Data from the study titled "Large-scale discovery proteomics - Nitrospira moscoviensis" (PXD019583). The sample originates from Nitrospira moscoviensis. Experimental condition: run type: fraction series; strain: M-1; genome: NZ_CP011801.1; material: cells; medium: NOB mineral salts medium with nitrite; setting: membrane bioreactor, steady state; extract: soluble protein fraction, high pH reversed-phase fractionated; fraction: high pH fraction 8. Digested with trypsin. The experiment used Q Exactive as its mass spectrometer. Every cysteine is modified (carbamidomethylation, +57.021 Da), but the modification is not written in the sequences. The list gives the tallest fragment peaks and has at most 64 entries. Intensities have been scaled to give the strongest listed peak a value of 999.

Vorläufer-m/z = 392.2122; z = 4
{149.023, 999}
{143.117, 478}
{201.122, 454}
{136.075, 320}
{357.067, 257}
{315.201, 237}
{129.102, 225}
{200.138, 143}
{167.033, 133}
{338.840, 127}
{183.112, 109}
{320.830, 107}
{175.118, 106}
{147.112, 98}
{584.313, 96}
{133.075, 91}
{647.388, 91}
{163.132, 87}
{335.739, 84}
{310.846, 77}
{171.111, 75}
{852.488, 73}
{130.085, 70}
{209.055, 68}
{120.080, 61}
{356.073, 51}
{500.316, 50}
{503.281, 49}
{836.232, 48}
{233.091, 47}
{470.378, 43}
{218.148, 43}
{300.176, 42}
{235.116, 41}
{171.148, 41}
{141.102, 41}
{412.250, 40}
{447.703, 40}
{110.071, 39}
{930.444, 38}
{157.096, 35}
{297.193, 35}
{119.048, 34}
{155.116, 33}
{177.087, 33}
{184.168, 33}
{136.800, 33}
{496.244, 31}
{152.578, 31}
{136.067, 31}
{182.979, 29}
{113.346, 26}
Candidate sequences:
* GIDLYNDKFGKPAK - 0.99
Molecular formula: C72H112N18O21 | Calculated monoisotopic mass: 1564.8249 Da | Precursor mass error: -3.3 ppm | Intensity explained: 43% | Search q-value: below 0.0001 | Protein: Putative octaheme cytochrome c (NITMOv2_1281, A0A0K2GA08) | Residues: 346-359 | Precursor neutral mass: 1564.820 Da
Peak identities: Imm-F 120.080 | y1-H2O 129.102 | y1-NH3 130.085 | Imm-Y 136.075 | a2 143.117 | y1 147.112 | b2 171.111 | y2-H2O 200.138 | y2-NH3 201.122 | y2 218.148 | y3-H2O 297.193 | y3 315.201 | y5 500.316 | y10(2+) 584.313 | y6 647.388